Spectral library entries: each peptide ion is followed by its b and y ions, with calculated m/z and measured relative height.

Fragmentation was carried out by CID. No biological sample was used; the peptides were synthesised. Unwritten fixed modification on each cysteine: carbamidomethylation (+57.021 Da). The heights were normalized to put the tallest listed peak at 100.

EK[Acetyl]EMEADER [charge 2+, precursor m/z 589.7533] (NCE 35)
picco 175.119: 8 (y1)
picco 300.155: 11 (b2)
picco 304.162: 33 (y2)
picco 310.138: 3 (y5^2)
picco 345.144: 7 (b5^2)
picco 375.658: 4 (y6^2)
picco 380.663: 2 (b6^2)
picco 419.188: 54 (y3)
picco 429.198: 9 (b3)
picco 440.179: 6 (y7^2)
picco 490.226: 100 (y4)
picco 502.698: 3 (b8^2)
picco 525.232: 20 (y8^2)
picco 560.238: 10 (b4)
picco 619.268: 79 (y5)
picco 689.281: 2 (b5)
picco 750.309: 61 (y6)
picco 760.318: 5 (b6)
picco 875.345: 7 (b7)
picco 879.351: 67 (y7)
picco 1004.388: 6 (b8)
picco 1049.457: 10 (y8)

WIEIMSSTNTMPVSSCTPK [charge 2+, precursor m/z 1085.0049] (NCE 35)
picco 345.213: 1 (y3)
picco 429.213: 5 (b3)
picco 505.244: 2 (y4)
picco 542.297: 5 (b4)
picco 592.276: 6 (y5)
picco 611.284: 2 (y11^2)
picco 673.338: 5 (b5)
picco 679.308: 18 (y6)
picco 760.370: 3 (b6)
picco 778.376: 1 (y7)
picco 847.402: 2 (b7)
picco 870.902: 1 (y16^2)
picco 875.429: 100 (y8)
picco 935.423: 4 (y17^2)
picco 948.450: 3 (b8)
picco 1006.470: 23 (y9)
picco 1062.492: 5 (b9)
picco 1107.517: 12 (y10)
picco 1163.540: 10 (b10)
picco 1221.560: 15 (y11)
picco 1294.581: 18 (b11)
picco 1322.608: 11 (y12)
picco 1391.633: 2 (b12)
picco 1409.640: 13 (y13)
picco 1490.702: 5 (b13)
picco 1496.672: 21 (y14)
picco 1577.734: 2 (b14)
picco 1627.712: 10 (y15)
picco 1740.797: 3 (y16)
picco 1925.844: 3 (b17)

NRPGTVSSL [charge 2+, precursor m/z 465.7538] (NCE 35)
picco 219.134: 30 (y2)
picco 271.151: 77 (b2)
picco 306.166: 19 (y3)
picco 356.690: 6 (b7^2)
picco 368.204: 14 (b3)
picco 400.206: 100 (b8^2)
picco 405.234: 11 (y4)
picco 408.732: 3 (y8^2)
picco 425.226: 20 (b4)
picco 526.273: 14 (b5)
picco 625.342: 46 (b6)
picco 660.356: 92 (y7)
picco 712.374: 70 (b7)
picco 799.406: 24 (b8)
picco 816.457: 1 (y8)

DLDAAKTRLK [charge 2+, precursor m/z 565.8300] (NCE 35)
picco 229.118: 16 (b2)
picco 260.197: 4 (y2)
picco 323.224: 4 (y5^2)
picco 344.145: 35 (b3)
picco 358.742: 6 (y6^2)
picco 394.261: 66 (y7^2)
picco 415.182: 18 (b4)
picco 416.298: 13 (y3)
picco 436.235: 16 (b8^2)
picco 451.775: 54 (y8^2)
picco 486.219: 16 (b5)
picco 492.777: 21 (b9^2)
picco 508.317: 100 (y9^2)
picco 517.346: 59 (y4)
picco 645.441: 51 (y5)
picco 715.362: 4 (b7)
picco 716.478: 47 (y6)
picco 787.515: 22 (y7)
picco 871.463: 7 (b8)
picco 902.542: 18 (y8)
picco 984.547: 9 (b9)

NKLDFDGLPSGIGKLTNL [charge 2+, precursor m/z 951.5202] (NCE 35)
picco 347.193: 1 (y3)
picco 356.229: 5 (b3)
picco 460.277: 2 (y4)
picco 471.256: 11 (b4)
picco 500.295: 2 (y10^2)
picco 544.275: 3 (b10^2)
picco 556.837: 2 (y11^2)
picco 585.348: 2 (y12^2)
picco 588.372: 5 (y5)
picco 618.325: 6 (b5)
picco 629.327: 4 (b12^2)
picco 642.862: 2 (y13^2)
picco 645.393: 17 (y6)
picco 716.396: 7 (y14^2)
picco 721.886: 9 (b14^2)
picco 733.352: 37 (b6)
picco 758.477: 8 (y7)
picco 773.909: 5 (y15^2)
picco 778.428: 12 (b15^2)
picco 790.373: 9 (b7)
picco 815.499: 13 (y8)
picco 828.951: 35 (b16^2)
picco 830.451: 7 (y16^2)
picco 885.973: 70 (b17^2)
picco 894.499: 27 (y17^2)
picco 902.531: 20 (y9)
picco 903.457: 79 (b8)
picco 999.583: 100 (y10)
picco 1000.510: 33 (b9)
picco 1087.542: 8 (b10)
picco 1112.667: 9 (y11)
picco 1144.563: 5 (b11)
picco 1169.689: 50 (y12)
picco 1257.647: 22 (b12)
picco 1284.716: 9 (y13)
picco 1314.669: 4 (b13)
picco 1431.784: 15 (y14)
picco 1442.764: 6 (b14)
picco 1546.811: 13 (y15)
picco 1555.848: 3 (b15)
picco 1656.896: 3 (b16)
picco 1659.895: 8 (y16)

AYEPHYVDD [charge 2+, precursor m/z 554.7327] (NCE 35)
picco 235.108: 55 (b2)
picco 249.072: 21 (y2)
picco 348.140: 2 (y3)
picco 364.150: 22 (b3)
picco 373.161: 2 (y6^2)
picco 430.701: 5 (b7^2)
picco 437.682: 5 (y7^2)
picco 461.203: 5 (b4)
picco 488.214: 49 (b8^2)
picco 511.203: 23 (y4)
picco 519.214: 25 (y8^2)
picco 598.262: 5 (b5)
picco 648.262: 9 (y5)
picco 745.315: 100 (y6)
picco 761.325: 5 (b6)
picco 860.394: 47 (b7)
picco 874.358: 84 (y7)
picco 975.421: 16 (b8)
picco 1037.421: 1 (y8)